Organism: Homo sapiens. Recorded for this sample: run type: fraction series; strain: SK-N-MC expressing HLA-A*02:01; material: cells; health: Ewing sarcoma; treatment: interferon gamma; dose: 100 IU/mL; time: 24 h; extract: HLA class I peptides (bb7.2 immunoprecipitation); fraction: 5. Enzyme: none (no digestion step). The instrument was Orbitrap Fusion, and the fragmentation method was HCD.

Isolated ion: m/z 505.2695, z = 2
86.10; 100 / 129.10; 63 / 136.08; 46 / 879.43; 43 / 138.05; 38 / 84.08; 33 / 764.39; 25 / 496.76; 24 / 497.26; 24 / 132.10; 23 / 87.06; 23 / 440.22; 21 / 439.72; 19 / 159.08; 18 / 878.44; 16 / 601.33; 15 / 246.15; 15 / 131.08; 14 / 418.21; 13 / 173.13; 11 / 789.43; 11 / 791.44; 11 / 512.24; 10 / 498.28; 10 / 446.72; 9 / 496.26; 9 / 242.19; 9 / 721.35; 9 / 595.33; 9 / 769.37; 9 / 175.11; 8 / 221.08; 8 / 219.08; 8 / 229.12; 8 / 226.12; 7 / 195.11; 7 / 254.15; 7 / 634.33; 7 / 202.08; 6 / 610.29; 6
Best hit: ASLKSNYNL (confidence 99%)
Mods: none
Monoisotopic mass: 1008.5240 Da
Precursor error: +0.4 ppm
Matched intensity: 59%
Bond coverage: 4 of 8
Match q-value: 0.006
Order taken from the database: A1-S2, L3-N6
Matched peaks:
86.10; 100 (immonium L/I) / 129.10; 63 (unknown) / 136.08; 46 (immonium Y) / 879.43; 43 (unknown) / 138.05; 38 (unknown) / 84.08; 33 (immonium K-NH3) / 764.39; 25 (b7) / 496.76; 24 (precursor-NH3++) / 497.26; 24 (precursor-NH3++ 13C) / 132.10; 23 (y1) / 87.06; 23 (immonium N) / 440.22; 21 (unknown) / 439.72; 19 (b8++) / 159.08; 18 (b2) / 878.44; 16 (b8) / 601.33; 15 (b6) / 246.15; 15 (y2) / 131.08; 14 (a2) / 418.21; 13 (unknown) / 173.13; 11 (unknown) / 789.43; 11 (unknown) / 791.44; 11 (unknown) / 512.24; 10 (unknown) / 498.28; 10 (unknown) / 446.72; 9 (unknown) / 496.26; 9 (precursor-H2O++) / 242.19; 9 (int(LK)) / 721.35; 9 (y6-NH3) / 595.33; 9 (unknown) / 769.37; 9 (unknown) / 175.11; 8 (unknown) / 221.08; 8 (unknown) / 219.08; 8 (unknown) / 229.12; 8 (y2-NH3) / 226.12; 7 (unknown) / 195.11; 7 (unknown) / 254.15; 7 (b3-H2O) / 634.33; 7 (unknown) / 202.08; 6 (int(SN)) / 610.29; 6 (unknown)